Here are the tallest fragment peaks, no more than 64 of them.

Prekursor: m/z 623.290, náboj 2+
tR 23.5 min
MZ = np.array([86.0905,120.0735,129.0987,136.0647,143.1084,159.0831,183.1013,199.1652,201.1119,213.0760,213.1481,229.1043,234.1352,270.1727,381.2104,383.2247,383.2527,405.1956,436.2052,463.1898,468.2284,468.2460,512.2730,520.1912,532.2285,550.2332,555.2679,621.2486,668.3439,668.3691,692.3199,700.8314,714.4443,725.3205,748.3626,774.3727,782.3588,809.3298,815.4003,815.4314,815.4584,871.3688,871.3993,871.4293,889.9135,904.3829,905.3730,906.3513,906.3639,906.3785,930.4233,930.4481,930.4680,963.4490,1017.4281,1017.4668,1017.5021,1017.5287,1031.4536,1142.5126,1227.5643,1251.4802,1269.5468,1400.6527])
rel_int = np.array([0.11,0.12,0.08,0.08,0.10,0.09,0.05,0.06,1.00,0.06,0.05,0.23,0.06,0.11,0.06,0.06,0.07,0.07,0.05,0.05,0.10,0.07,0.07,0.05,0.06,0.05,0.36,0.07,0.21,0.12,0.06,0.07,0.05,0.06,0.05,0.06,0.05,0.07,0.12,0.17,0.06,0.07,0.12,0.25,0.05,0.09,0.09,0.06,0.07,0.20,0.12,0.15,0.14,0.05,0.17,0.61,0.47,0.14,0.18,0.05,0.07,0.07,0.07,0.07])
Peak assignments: y3 = 381.21 | y4 = 468.25 | y5 = 555.27 | y6 = 668.37 | y7 = 815.43 | y8 = 930.45 | y9 = 1017.50
Match: DLSDFLSSFSK
Probability correct: 99%
Modifications: none
Formula: C56H84N12O20
Theoretical neutral mass: 1244.5925 Da
Explained intensity: 17%
Bonds covered: 7 of 10
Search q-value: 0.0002
Taxon: Helicobacter pylori
Measured neutral mass: 1244.565 Da

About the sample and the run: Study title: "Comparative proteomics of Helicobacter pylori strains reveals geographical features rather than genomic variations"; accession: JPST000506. Experimental condition: organism: Helicobacter pylori. Proteins were cut into peptides with trypsin.